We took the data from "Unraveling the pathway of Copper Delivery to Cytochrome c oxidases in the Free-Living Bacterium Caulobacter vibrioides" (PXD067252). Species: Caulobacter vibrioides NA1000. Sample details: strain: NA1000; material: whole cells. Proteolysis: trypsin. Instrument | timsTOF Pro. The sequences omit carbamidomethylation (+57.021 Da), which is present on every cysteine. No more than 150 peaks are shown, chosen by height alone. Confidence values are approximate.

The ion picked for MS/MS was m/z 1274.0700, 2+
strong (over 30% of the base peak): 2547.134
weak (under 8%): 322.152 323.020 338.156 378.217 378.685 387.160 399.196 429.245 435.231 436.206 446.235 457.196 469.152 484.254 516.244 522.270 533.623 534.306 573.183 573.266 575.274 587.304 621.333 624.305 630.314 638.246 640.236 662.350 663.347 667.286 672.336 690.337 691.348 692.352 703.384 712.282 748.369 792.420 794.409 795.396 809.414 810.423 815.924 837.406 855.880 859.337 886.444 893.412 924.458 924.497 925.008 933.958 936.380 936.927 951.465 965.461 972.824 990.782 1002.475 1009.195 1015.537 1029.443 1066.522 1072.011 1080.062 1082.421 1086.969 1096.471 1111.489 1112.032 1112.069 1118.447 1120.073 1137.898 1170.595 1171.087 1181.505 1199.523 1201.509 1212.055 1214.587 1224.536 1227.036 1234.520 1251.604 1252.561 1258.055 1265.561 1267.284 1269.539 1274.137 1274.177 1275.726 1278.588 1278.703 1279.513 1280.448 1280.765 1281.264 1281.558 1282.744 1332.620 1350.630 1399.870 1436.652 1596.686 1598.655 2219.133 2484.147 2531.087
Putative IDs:
#1 VGFASEVFNCSAPDTGNMEVLM[Oxidation]R (confidence 90%)
Precursor mass error: +0.6 ppm
Share of listed intensity explained: 66%
Bond coverage: 13 of 22
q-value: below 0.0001
Protein match: Acyl-CoA dehydrogenase (CCNA_00726, A0A0H3C5E8)
Residues: 101-123
Organism: Caulobacter vibrioides
Measured neutral mass: 2546.125 Da
Order taken from the database: G2-A4, S5-V7, S11-A12, P13-D14, G16-M18, M22-R23
Peak identities:
* 2547.134 = precursor
* 1265.561 = precursor-17^2
* 1278.588 = y11
* 951.465 = b9
* 855.880 = y15^2
* 965.461 = y8
* 322.152 = y2
* 534.306 = y4
* 1111.489 = b10
* 1269.539 = b12
* 663.347 = y5
* 1181.505 = b11-17
* 1436.652 = y13
* 837.406 = b8
* 435.231 = y3
* 1332.620 = y12-17
* 573.266 = b6-18
* 1596.686 = y14
* 1086.969 = y19^2
* 1214.587 = y11-64
* 690.337 = b7
* 672.336 = b7-18
* 662.350 = a7
* 1066.522 = y9
* 1224.536 = y22^2